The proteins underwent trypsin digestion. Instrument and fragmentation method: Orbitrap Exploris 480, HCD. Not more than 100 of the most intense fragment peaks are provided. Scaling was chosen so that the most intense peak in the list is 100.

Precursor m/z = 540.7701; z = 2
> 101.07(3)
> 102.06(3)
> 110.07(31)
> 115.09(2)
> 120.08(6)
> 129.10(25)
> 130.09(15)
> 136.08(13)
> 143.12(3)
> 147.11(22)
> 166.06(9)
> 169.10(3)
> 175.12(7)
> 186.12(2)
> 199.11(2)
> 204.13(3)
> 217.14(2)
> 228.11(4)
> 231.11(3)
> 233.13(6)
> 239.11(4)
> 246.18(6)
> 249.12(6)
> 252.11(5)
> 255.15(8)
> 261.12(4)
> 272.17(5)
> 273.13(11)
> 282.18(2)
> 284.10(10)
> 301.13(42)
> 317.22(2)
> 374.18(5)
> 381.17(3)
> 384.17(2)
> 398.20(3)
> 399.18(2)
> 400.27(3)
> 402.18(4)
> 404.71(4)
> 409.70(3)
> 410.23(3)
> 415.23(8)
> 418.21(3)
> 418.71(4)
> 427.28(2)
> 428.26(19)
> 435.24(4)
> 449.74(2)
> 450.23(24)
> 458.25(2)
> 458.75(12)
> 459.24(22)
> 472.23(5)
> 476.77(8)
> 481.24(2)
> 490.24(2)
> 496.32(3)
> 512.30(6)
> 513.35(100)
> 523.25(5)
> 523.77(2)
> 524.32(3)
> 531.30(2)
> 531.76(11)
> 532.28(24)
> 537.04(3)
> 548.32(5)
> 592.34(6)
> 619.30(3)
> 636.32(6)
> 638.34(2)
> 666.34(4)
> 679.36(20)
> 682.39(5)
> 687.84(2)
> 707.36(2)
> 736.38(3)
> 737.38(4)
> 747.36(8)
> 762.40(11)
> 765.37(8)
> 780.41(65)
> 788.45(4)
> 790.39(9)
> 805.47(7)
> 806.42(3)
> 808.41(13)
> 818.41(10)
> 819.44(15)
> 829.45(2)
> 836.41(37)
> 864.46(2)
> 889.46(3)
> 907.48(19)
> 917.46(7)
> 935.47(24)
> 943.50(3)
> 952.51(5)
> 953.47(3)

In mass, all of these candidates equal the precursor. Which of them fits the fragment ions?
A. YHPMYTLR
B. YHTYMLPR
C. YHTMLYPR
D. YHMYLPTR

C

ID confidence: almost certain, 99%
Marked peaks: 175.12 = y_1, 272.17 = y_2, 435.24 = y_3, 548.32 = y_4, 679.36 = y_5, 780.41 = y_6, 917.46 = y_7, 459.24 = y_7²⁺, 301.13 = b_2, 402.18 = b_3, 255.15 = y_2-NH3, 418.21 = y_3-NH3, 531.30 = y_4-NH3, 762.40 = y_6-H2O, 450.23 = y_7-H2O²⁺, 384.17 = b_3-H2O, 273.13 = a_2, 374.18 = a_3, 531.76 = parent-H2O²⁺, 110.07 = imm. H, 136.08 = imm. Y
Likely also present: EFGRFQAVK, 2+, precursor 541.29. Ions: 147.11 = y_1, 246.18 = y_2, 317.22 = y_3, 490.24 = b_4, 592.34 = y_5, 765.37 = b_6, 805.47 = y_7, 836.41 = b_7, 935.47 = b_8